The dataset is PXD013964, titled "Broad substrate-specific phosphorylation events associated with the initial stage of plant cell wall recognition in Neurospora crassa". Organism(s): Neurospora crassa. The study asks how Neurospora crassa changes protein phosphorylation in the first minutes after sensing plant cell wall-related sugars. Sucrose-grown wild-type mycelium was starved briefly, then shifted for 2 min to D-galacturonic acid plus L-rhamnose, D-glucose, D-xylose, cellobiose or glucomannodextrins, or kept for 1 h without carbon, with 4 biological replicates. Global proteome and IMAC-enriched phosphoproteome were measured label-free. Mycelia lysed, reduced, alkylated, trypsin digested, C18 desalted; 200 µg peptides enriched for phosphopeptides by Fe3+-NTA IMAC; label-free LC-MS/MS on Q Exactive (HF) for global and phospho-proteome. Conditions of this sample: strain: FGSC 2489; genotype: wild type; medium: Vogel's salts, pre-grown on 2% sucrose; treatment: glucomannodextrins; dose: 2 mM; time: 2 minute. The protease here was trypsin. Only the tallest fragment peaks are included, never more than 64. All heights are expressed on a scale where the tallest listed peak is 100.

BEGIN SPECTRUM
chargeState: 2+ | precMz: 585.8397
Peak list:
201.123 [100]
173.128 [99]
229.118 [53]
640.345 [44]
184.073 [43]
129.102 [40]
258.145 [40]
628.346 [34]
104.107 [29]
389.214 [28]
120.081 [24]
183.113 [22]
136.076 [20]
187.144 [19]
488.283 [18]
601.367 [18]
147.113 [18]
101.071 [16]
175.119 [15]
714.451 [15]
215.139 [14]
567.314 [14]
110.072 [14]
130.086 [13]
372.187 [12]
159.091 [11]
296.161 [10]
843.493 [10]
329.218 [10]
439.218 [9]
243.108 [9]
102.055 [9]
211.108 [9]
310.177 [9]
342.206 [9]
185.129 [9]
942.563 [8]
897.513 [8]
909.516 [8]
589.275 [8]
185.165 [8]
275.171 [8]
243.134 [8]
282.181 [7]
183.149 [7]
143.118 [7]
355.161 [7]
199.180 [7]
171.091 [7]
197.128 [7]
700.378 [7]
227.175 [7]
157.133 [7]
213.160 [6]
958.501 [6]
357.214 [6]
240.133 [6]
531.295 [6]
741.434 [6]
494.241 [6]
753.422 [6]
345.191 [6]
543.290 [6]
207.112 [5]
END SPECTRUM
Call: EVVELLVNQK - 99%
Chemical formula: C52H91N13O17 | Error: -0.6 ppm | Explained intensity: 41% | Bond coverage: 8 of 9 | Observed mass: 1169.665 Da | Stretches of unproven order: E1-V2
Assigned peaks:
201.123 → a(2)
229.118 → b(2)
129.102 → y(1)-H2O
258.145 → y(2)-NH3
389.214 → y(3)
488.283 → y(4)
601.367 → y(5)
147.113 → y(1)
101.071 → imm Q
714.451 → y(6)
130.086 → y(1)-NH3
372.187 → y(3)-NH3
843.493 → y(7)
439.218 → b(4)-H2O
102.055 → a(1)
211.108 → b(2)-H2O
310.177 → b(3)-H2O
942.563 → y(8)
275.171 → y(2)